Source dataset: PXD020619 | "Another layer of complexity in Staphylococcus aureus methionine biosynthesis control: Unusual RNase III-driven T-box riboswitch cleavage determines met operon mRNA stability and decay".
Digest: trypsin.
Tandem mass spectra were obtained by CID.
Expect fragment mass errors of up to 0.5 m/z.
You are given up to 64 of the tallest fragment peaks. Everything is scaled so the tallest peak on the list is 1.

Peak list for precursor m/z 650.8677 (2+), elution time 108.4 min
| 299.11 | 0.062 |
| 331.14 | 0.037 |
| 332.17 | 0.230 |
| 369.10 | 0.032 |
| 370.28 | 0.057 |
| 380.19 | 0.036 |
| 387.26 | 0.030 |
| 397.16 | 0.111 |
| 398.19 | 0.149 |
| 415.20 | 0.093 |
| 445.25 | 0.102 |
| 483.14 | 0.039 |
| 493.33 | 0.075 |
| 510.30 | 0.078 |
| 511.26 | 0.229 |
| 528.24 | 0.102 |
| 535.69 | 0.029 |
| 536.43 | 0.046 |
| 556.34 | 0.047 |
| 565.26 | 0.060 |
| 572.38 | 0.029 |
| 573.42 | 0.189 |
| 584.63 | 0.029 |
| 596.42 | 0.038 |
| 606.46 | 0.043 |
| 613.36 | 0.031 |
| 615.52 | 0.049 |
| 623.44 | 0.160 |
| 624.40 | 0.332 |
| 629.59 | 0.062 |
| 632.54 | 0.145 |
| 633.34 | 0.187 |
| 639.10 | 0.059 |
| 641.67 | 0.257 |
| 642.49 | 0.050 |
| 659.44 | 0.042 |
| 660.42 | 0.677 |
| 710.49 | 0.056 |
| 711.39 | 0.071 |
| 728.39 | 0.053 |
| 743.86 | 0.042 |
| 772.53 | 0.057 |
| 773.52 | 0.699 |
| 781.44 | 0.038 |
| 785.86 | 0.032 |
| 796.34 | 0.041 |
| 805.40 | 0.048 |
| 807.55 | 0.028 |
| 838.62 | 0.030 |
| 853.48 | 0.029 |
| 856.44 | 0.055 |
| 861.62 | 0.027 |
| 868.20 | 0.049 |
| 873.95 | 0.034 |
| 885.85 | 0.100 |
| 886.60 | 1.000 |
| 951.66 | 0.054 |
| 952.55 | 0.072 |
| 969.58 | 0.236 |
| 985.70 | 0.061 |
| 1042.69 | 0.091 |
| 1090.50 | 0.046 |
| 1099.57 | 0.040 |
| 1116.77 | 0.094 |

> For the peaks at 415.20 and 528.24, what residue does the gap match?
The gap is 113.04, which matches leucine or isoleucine (L/I), residue mass 113.08.

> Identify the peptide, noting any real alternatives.
GNSGVILSQLFR[Label:13C(6)15N(4)]
ID confidence: very strong
Could also be: none in contention

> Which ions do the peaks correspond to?
b_4-NH3+ (299.11), y_2+ (332.17), b_5-H2O+ (397.16), b_5-NH3+ (398.19), b_5+ (415.20), y_3+ (445.25), y_8++ (493.33), b_6-H2O+ (510.30), b_6-NH3+ (511.26), b_6+ (528.24), y_4+ (573.42), b_7-H2O+ (623.44), b_7-NH3+ (624.40), precursor-H2O++ (641.67), y_5+ (660.42), b_8-H2O+ (710.49), b_8-NH3+ (711.39), b_8+ (728.39), y_6+ (773.52), b_9+ (856.44), y_7+ (886.60), b_10-H2O+ (951.66), b_10-NH3+ (952.55), b_10+ (969.58), y_8+ (985.70), y_9+ (1042.69), b_11-NH3+ (1099.57), b_11+ (1116.77)

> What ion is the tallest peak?
The signal at m/z 886.60 is annotated y_7+: the last 7 residues (ILSQLFR), charge 1+.